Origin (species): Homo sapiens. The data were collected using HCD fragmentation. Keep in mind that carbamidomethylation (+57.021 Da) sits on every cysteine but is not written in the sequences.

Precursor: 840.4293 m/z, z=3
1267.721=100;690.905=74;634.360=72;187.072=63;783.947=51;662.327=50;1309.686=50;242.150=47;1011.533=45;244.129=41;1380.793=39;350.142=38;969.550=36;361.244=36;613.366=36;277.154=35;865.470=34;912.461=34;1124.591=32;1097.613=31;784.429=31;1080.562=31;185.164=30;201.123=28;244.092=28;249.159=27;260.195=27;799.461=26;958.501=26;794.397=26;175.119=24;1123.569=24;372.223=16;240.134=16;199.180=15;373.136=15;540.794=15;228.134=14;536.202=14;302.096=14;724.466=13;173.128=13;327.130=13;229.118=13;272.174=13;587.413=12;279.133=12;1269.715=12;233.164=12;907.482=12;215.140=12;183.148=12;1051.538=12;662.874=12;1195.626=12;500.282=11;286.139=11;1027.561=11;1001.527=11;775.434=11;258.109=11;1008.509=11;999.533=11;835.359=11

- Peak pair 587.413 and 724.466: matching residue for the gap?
  The peaks are 137.053 apart, matching histidine (H) with residue mass 137.059.

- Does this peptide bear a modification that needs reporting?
  No reportable modification.

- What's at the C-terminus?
  It is lysine (K).

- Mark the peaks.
  260.195 = y2 +LK, 361.244 = y3 +T, 587.413 = y5 +LL, 724.466 = y6 +H, 969.550 = y8 +NM, 1097.613 = y9 +Q, 1267.721 = y11 +GL, 634.360 = y11^2, 1380.793 = y12 +L, 690.905 = y12^2, 783.947 = y13^2 +W, 865.470 = y14^2 +Y, 958.501 = y16^2 +GE, 1051.538 = y18^2 +AD, 540.794 = y9-NH3^2, 775.434 = y13-NH3^2, 244.092 = ADG internal, 302.096 = DGE internal, 373.136 = ADGE internal

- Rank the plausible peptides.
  {"GFGRADGEYWLGLQNMHLLTLK": 0.99}